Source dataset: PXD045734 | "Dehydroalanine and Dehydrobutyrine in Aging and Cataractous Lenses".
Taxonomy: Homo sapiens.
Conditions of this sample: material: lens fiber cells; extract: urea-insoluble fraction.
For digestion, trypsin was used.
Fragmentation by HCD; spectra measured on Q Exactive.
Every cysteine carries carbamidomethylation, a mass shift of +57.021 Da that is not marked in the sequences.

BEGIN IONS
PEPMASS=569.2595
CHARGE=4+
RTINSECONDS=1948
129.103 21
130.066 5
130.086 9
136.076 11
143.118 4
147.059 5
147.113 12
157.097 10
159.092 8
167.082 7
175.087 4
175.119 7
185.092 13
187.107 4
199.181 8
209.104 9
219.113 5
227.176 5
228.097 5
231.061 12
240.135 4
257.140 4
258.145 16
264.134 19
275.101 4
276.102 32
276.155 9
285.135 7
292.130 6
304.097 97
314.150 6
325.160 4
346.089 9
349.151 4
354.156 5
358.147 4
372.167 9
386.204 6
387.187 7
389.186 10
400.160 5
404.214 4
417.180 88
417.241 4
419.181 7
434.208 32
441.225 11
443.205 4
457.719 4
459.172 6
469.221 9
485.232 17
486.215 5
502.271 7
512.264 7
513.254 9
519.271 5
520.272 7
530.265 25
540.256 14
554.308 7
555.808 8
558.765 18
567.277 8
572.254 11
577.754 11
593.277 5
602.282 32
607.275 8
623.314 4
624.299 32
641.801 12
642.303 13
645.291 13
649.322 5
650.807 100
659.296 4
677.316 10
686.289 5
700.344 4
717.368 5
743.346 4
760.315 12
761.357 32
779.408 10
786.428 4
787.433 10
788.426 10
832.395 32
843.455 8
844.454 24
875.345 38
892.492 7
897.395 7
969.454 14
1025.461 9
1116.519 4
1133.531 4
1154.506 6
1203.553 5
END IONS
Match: (carb)-MEIIDDDVPSFHAHGYQEK
Match probability: 0.90
Theoretical neutral mass: 2273.0059 Da; Mass error: +1.3 ppm; Bond coverage: 17 of 18; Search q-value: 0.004; Species: Homo sapiens; Precursor neutral mass: 2273.009 Da
Peak assignments: 129.103 y(1)-H2O | 130.086 y(1)-NH3 | 136.076 Y immonium | 147.059 a(1) | 147.113 y(1) | 157.097 internal-PS-CO | 167.082 internal-PS-H2O | 185.092 internal-PS | 199.181 internal-II-CO | 209.104 internal-HA | 227.176 internal-II | 231.061 internal-DD | 257.140 internal-FH-CO | 258.145 y(2)-H2O | 264.134 internal-YQ-CO | 276.102 a(2) | 276.155 y(2) | 285.135 internal-FH | 292.130 internal-YQ | 304.097 b(2) | 346.089 internal-DDD | 349.151 internal-GYQ | 354.156 internal-SFH-H2O | 372.167 internal-SFH | 386.204 y(3)-H2O | 387.187 y(3)-NH3 | 389.186 a(3) | 404.214 y(3) | 417.180 b(3) | 434.208 y(11)(3+) | 443.205 internal-SFHA | 459.172 internal-IDDD | 469.221 internal-PSFH | 485.232 y(8)(2+) | 502.271 a(4) | 530.265 b(4) | 540.256 internal-PSFHA | 558.765 y(9)(2+) | 567.277 y(4) | 593.277 y(10)-H2O(2+) | 602.282 y(10)(2+) | 607.275 y(5)-NH3 | 624.299 y(5) | 641.801 y(11)-H2O(2+) | 642.303 y(11)-H2O(2+)+i | 645.291 b(5) | 650.807 y(11)(2+) | 677.316 internal-PSFHAH | 700.344 y(12)(2+) | 743.346 y(6)-H2O | 760.315 b(6) | 761.357 y(6) | 832.395 y(7) | 875.345 b(7) | 969.454 y(8) | 1116.519 y(9) | 1203.553 y(10)